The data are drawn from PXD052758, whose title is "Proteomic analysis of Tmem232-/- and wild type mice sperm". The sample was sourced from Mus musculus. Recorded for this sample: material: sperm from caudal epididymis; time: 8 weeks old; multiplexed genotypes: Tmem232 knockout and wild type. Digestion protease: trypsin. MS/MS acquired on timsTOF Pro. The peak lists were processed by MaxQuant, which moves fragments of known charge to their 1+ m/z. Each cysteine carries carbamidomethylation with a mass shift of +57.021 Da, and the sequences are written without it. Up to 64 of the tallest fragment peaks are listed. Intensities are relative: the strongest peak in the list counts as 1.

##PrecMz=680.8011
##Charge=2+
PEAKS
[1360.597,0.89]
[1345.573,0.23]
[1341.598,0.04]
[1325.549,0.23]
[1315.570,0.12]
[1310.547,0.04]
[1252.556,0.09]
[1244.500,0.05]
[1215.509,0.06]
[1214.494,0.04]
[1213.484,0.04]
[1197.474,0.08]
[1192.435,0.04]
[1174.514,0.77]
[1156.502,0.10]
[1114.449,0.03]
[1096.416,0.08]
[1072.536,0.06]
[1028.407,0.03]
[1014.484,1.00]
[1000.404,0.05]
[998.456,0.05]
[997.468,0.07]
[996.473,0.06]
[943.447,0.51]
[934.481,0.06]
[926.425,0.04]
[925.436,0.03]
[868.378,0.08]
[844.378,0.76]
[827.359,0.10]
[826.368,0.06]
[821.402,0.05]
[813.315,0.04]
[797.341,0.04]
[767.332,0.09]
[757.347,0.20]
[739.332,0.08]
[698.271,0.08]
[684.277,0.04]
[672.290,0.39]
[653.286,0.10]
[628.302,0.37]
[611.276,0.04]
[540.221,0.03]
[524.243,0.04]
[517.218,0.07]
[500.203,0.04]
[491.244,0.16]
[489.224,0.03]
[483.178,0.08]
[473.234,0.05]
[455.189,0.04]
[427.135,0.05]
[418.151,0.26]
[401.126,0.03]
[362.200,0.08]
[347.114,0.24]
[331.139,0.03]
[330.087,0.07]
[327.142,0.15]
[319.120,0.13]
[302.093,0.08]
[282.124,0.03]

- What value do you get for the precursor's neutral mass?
  First m/z − 1.00728, then × 2: 1359.588 Da.

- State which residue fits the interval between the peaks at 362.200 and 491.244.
  The residue mass of glutamate (E) is 129.043, which matches the gap of 129.044.

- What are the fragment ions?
  319.120 a(2), 347.114 b(2), 362.200 y(3), 418.151 b(3), 473.234 y(4)-H2O, 489.224 a(4), 491.244 y(4), 500.203 b(8)^2+, 517.218 b(4), 611.276 y(5)-NH3, 628.302 y(5), 672.290 parent-NH3^2+, 739.332 y(6)-H2O, 757.347 y(6), 826.368 y(7)-H2O, 827.359 y(7)-NH3, 844.378 y(7), 925.436 y(8)-H2O, 926.425 y(8)-NH3, 943.447 y(8), 996.473 y(9)-H2O, 997.468 y(9)-NH3, 1014.484 y(9), 1096.416 b(9)-NH3, 1156.502 y(10)-H2O, 1174.514 y(10), 1197.474 b(10)-NH3, 1214.494 b(10), 1360.597 parent

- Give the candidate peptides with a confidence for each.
  WCAVSEHENTK (prob. 99%)

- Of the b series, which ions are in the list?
  b2, b3, b4, b8 and b10.

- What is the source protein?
  Serotransferrin (Tf, Q921I1), residues 27 to 37; it is shared, with other genes numbering 1.

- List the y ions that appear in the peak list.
  y3, y4, y5, y6, y7, y8, y9 and y10.

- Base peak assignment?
  The signal at m/z 1014.484 corresponds to y(9), namely the last 9 residues (AVSEHENTK), charge 1+.